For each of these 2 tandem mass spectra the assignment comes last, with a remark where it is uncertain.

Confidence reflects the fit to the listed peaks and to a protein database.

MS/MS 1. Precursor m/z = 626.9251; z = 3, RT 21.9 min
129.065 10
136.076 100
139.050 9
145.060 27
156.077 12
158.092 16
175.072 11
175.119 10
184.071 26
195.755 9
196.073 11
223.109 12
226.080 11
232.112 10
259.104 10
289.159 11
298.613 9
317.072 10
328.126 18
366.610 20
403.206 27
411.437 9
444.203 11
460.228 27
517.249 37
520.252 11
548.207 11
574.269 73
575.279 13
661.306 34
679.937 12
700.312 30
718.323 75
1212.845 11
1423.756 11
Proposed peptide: GSGGSSYGSGGGSYGSGGGGGGGR - 90%
Protein: Keratin, type II cytoskeletal 1 (KRT1, P04264) | Residues: 526-549
Marked peaks: immonium Y 136.076, y10 718.323, y8 574.269, y7 517.249, y9 661.306, y10-H2O 700.312, y5 403.206, b2 145.060, y6 460.228, b3-H2O 184.071, b5-H2O 328.126, y1-NH3 158.092, SS internal 175.072, y3 289.159, b4 259.104, y1 175.119

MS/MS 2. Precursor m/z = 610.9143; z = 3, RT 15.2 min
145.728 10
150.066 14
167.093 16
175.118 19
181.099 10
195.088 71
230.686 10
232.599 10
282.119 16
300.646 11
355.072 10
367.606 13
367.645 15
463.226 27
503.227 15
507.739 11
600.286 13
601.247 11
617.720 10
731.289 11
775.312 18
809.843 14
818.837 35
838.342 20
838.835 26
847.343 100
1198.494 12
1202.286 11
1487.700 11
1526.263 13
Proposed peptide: none found

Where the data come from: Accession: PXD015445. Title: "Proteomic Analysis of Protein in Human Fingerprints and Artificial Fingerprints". In terms of species, the sample is from Homo sapiens. The study develops artificial fingerprints made of a commercial sebaceous/eccrine mixture, extracted DNA and epidermal skin material from volunteers. It compares their protein content with human latent fingerprints deposited on glass and chrome metal surfaces using LC-MS/MS proteomics. Digestion: trypsin. Spectra were acquired by HCD fragmentation; the instrument was Q Exactive.